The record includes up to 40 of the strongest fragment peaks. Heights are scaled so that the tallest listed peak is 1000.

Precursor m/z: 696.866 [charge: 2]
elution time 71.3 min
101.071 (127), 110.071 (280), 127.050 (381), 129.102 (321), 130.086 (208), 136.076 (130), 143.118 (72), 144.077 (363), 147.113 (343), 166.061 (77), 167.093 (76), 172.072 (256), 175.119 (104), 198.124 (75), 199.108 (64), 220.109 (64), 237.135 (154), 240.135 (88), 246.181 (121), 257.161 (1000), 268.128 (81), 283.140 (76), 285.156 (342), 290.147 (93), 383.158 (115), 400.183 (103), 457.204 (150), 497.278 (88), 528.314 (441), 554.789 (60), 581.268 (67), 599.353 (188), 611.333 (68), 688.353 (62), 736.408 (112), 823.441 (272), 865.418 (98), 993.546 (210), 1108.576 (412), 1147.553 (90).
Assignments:
  110.071 imm. H
  129.102 y1-H2O
  130.086 y1-NH3
  144.077 a1
  147.113 y1
  172.072 b1
  246.181 y2
  257.161 a2
  268.128 b2-NH3
  283.140 internal-APN
  285.156 b2
  383.158 b3-NH3
  400.183 b3
  457.204 b4
  497.278 y10++
  528.314 y5
  554.789 y11++
  599.353 y6
  611.333 y12++
  688.353 prec-NH3++
  736.408 y7
  823.441 y8
  865.418 b8
  993.546 y10
  1108.576 y11
  1147.553 b11
Top hit: (+57.02)-NLDGISHAPNAVK, 0.75

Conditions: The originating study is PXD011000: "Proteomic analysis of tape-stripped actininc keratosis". Species of origin: Homo sapiens. Conditions of this sample: material: skin stratum corneum (tape strip); clinical group: normal skin. Proteolysis: trypsin. Note that the data were acquired on Q Exactive with HCD fragmentation.